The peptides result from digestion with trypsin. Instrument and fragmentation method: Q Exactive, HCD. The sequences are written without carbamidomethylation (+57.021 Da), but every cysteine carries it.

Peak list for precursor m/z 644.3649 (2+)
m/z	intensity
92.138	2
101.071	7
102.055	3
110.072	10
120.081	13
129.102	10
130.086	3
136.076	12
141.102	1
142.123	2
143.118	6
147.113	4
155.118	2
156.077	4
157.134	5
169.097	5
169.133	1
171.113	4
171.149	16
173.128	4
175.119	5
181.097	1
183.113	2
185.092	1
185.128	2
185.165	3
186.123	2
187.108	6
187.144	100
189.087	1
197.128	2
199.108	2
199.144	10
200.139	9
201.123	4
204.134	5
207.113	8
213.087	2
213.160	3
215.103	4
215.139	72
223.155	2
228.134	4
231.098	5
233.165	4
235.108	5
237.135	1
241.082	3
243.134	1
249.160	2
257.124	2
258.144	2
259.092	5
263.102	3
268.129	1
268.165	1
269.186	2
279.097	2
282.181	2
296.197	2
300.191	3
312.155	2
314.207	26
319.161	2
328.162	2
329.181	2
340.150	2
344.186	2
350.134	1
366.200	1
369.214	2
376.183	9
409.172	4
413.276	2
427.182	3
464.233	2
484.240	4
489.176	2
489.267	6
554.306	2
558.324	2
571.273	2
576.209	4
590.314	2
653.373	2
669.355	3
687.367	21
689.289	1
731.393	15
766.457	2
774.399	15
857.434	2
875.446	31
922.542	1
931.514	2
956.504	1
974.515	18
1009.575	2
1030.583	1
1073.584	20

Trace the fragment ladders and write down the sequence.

The precursor has m/z 644.3649 and charge 2+, which gives a neutral mass of 1286.715 Da.

y ladder, read from the C-terminal end, beginning with water plus a proton (19.018):
y1 147.113: +128.095 = K
y2 204.134: +57.021 = G
y3 319.161: +115.027 = D
y4 376.183: +57.022 = G
y5 489.267: +113.084 = L/I
y6 590.314: +101.047 = T
y7 687.367: +97.053 = P
y8 774.399: +87.032 = S
y9 875.446: +101.047 = T
y10 974.515: +99.069 = V
y11 1073.584: +99.069 = V
Remaining mass between the last y ion and MH+: 214.14 = maybe L/I + T; order not shown

b series read N-terminus first; origin at a proton (1.007):
b2 215.139: +214.132 = maybe L/I + T; order not shown
b3 314.207: +99.068 = V
b4 413.276: +99.069 = V

Together the steps give {214.132}VVTSPTLGDGK, with each open stretch written as its mass. Any L could be I.

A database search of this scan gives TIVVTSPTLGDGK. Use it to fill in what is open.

Gap 214.132 -> TI (214.132)
Total: 1286.708 Da calculated, 1286.715 Da from the precursor.

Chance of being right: 99%
Interpreted peaks: 147.113 (y1), 204.134 (y2), 319.161 (y3), 376.183 (y4), 489.267 (y5), 590.314 (y6), 687.367 (y7), 344.186 (y7(2+)), 774.399 (y8), 875.446 (y9), 974.515 (y10), 1073.584 (y11), 215.139 (b2), 314.207 (b3), 413.276 (b4), 129.102 (y1-H2O), 130.086 (y1-NH3), 186.123 (y2-H2O), 187.108 (y2-NH3), 669.355 (y7-H2O), 857.434 (y9-H2O), 956.504 (y10-H2O), 197.128 (b2-H2O), 296.197 (b3-H2O), 187.144 (a2), 143.118 (int LG-CO), 171.113 (int LG), 171.149 (int VV-CO), 173.128 (int VT-CO), 181.097 (int PT-H2O), 183.113 (int VT-H2O), 185.092 (int SP), 185.165 (int IV-CO), 189.087 (int TS), 199.108 (int PT), 199.144 (int VV), 201.123 (int VT), 213.160 (int IV), 282.181 (int VVT-H2O), 300.191 (int VVT), 369.214 (int PTLG), 484.240 (int PTLGD)